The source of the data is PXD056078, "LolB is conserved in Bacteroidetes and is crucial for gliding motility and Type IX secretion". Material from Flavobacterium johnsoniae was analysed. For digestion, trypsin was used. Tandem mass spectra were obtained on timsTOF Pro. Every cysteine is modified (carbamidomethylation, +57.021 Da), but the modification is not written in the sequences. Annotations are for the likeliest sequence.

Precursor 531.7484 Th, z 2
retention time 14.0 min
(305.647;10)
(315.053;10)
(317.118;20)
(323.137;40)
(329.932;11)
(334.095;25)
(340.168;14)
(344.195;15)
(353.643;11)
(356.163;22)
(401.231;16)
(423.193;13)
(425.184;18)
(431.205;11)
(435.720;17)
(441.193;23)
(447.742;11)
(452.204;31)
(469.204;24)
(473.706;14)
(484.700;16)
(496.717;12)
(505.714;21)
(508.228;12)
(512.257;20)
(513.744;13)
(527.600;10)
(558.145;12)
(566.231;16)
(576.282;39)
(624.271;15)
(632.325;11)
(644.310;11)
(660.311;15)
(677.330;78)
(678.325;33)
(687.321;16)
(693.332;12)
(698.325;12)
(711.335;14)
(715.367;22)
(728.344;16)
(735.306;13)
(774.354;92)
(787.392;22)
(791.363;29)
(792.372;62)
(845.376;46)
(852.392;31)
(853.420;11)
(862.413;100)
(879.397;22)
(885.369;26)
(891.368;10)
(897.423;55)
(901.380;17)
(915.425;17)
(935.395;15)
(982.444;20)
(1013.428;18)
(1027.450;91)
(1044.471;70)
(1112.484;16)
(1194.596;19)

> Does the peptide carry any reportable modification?
No, none to report.

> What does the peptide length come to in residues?
Its length is 9 residues.

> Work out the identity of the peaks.
344.195 (int. TNK), 423.193 (y7-NH3 2+), 469.204 (b5-H2O), 576.282 (y4), 660.311 (y5-NH3), 677.330 (y5), 774.354 (y6-NH3), 791.363 (y6), 845.376 (y7-NH3), 862.413 (y7), 897.423 (b8-H2O)

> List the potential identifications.
EAANTNKWE - 99%